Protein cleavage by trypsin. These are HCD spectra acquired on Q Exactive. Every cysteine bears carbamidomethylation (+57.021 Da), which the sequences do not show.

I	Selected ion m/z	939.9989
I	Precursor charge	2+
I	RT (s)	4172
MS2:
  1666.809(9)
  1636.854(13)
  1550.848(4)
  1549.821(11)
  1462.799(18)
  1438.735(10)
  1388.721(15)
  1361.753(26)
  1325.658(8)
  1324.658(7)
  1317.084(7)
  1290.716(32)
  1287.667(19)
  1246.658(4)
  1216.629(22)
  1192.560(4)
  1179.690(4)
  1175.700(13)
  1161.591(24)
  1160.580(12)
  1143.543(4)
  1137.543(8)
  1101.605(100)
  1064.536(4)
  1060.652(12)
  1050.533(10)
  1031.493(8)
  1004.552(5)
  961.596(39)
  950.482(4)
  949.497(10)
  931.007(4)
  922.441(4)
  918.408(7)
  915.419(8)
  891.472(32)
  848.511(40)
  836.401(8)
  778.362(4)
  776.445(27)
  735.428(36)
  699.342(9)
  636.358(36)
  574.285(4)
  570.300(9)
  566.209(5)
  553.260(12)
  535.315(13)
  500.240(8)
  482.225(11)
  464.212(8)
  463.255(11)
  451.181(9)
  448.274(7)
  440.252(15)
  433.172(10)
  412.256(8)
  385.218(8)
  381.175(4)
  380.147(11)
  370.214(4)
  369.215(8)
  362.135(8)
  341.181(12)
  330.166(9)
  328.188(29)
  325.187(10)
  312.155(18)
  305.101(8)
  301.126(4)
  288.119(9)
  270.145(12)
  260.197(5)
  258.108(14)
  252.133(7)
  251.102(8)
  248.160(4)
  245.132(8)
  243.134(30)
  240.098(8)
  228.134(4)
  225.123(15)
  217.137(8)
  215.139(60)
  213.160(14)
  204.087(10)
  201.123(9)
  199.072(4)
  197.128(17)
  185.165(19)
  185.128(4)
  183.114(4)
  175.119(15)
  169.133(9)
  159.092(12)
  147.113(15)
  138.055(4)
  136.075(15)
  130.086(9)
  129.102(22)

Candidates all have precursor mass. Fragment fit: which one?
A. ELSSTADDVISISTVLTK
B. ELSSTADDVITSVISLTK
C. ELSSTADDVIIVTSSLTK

C. Matched b and y ions per candidate: 15 for A, 16 for B and 19 for C.

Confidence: very strong, 99%
Fragment ions:
y1 +K	147.113
y2 +T	248.160
y4 +SL	448.274
y5 +S	535.315
y6 +T	636.358
y7 +V	735.428
y8 +I	848.511
y9 +I	961.596
y10 +V	1060.652
y11 +D	1175.700
y12 +D	1290.716
y13 +A	1361.753
y14 +T	1462.799
y15 +S	1549.821
y16 +S	1636.854
b2 +EL	243.134
b3 +S	330.166
b9	918.408
b10 +I	1031.493
y1-H2O	129.102
y1-NH3	130.086
b2-H2O	225.123
b3-H2O	312.155
b5-H2O	500.240
a2	215.139
precursor-H2O++	931.007
int. TAD	288.119
int. DVI	328.188